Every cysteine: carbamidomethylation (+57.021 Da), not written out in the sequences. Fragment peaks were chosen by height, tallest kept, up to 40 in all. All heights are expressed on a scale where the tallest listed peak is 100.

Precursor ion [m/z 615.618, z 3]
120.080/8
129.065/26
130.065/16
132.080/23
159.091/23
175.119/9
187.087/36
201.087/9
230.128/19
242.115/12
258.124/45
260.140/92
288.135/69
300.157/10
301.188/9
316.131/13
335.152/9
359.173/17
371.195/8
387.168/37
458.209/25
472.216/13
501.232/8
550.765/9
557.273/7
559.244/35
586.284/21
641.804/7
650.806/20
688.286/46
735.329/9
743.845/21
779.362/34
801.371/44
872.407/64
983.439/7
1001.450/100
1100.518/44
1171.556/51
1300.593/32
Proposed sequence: TWAWEAVEALESHCR
Assignment confidence: 99%
Next best: none found
Modified residues: only the fixed ones
Chemical formula: C81H117N23O25S
Calculated mass: 1843.8312 Da
Matched intensity: 87%
Bond coverage: 13 of 14
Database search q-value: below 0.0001
Order not shown by the fragments: T1-W2
Matched peaks: 1001.450 y8, 260.140 a2, 288.135 b2, 872.407 y7, 1171.556 y10, 688.286 y5, 258.124 internal WA, 801.371 y6, 1100.518 y9, 387.168 internal AWE, 559.244 y4, 779.362 y13 2+, 1300.593 y11, 458.209 internal AWEA, 159.091 imm(W), 743.845 y12 2+, 586.284 y10 2+, 650.806 y11 2+, 230.128 internal WA-CO, 359.173 b3, 472.216 y3, 316.131 internal WE, 300.157 internal EAV, 201.087 internal EA, 550.765 y9 2+, 735.329 y12-NH3 2+, 335.152 y2, 175.119 y1, 501.232 y8 2+, 371.195 internal AVEA, 983.439 y8-H2O, 641.804 y11-H2O 2+

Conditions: This one is from Mus musculus. The sample: material: liver; extract: carbamyl-lysine peptide immunoenrichment. Proteolysis was carried out with trypsin. The spectra come from Orbitrap Fusion Lumos, and fragmentation was by HCD.